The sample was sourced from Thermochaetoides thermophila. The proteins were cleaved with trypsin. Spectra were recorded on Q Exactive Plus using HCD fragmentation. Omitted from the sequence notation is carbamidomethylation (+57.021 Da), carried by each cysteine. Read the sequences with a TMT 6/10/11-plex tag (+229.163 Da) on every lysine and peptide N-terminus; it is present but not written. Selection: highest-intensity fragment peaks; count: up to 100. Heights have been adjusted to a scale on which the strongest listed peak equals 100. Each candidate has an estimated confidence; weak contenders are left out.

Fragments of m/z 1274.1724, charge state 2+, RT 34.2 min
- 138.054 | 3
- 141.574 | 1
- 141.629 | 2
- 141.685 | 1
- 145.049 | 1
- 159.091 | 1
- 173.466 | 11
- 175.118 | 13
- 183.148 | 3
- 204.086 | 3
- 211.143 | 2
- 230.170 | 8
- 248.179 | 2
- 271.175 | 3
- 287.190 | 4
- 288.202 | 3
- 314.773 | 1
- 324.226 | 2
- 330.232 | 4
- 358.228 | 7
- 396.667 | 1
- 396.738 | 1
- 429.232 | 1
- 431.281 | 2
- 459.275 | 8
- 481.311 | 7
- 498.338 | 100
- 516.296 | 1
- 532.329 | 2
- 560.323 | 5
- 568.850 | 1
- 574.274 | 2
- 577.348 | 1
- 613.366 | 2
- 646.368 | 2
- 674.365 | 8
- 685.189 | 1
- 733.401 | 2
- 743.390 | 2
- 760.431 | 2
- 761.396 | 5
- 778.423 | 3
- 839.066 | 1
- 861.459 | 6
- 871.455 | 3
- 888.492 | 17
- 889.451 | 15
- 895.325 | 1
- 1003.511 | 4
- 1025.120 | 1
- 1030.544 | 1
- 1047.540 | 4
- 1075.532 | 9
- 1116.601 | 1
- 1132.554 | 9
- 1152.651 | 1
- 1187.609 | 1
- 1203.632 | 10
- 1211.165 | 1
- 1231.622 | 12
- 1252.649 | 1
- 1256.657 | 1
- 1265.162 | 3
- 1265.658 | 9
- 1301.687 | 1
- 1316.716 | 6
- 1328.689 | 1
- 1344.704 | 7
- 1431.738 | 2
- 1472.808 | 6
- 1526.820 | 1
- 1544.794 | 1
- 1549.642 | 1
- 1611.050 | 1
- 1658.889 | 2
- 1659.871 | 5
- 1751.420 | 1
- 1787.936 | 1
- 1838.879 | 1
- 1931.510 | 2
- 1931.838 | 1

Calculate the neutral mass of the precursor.
Result 2546.330 Da; calc: (m/z − 1.00728) × 2.

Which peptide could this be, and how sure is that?
GATTNSQWGVISLDQFDPILR
Confidence in the match: 99%

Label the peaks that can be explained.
{"159.091": "W immonium", "175.118": "y_1+", "183.148": "internal-PI-CO", "211.143": "internal-PI", "230.170": "cleaved tag", "271.175": "y_2-NH3+", "287.190": "b_1+", "288.202": "y_2+", "324.226": "internal-PIL", "330.232": "a_2+", "358.228": "b_2+", "429.232": "internal-ISLD", "431.281": "a_3+", "459.275": "b_3+", "481.311": "y_4-NH3+", "498.338": "y_4+", "532.329": "a_4+", "560.323": "b_4+", "613.366": "y_5+", "646.368": "a_5+", "674.365": "b_5+", "733.401": "a_6+", "743.390": "b_6-H2O+", "760.431": "y_6+", "761.396": "b_6+", "861.459": "a_7+", "888.492": "y_7+", "889.451": "b_7+", "1003.511": "y_8+", "1047.540": "a_8+", "1075.532": "b_8+", "1116.601": "y_9+", "1132.554": "b_9+", "1203.632": "y_10+", "1231.622": "b_10+", "1265.162": "precursor-H2O++", "1265.658": "precursor-NH3++", "1316.716": "y_11+", "1344.704": "b_11+", "1431.738": "b_12+", "1472.808": "y_13+", "1526.820": "b_13-H2O+", "1658.889": "y_14+"}

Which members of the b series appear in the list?
b1, b2, b3, b4, b5, b6, b7, b8, b9, b10, b11 and b12.

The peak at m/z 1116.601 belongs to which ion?
m/z 1116.601 is labelled y_9+, which refers to the last 9 residues (LDQFDPILR), charge 1+.

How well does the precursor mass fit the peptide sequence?
Compared with the calculated m/z (1274.1739), the error amounts to -1.2 ppm.

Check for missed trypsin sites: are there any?
No.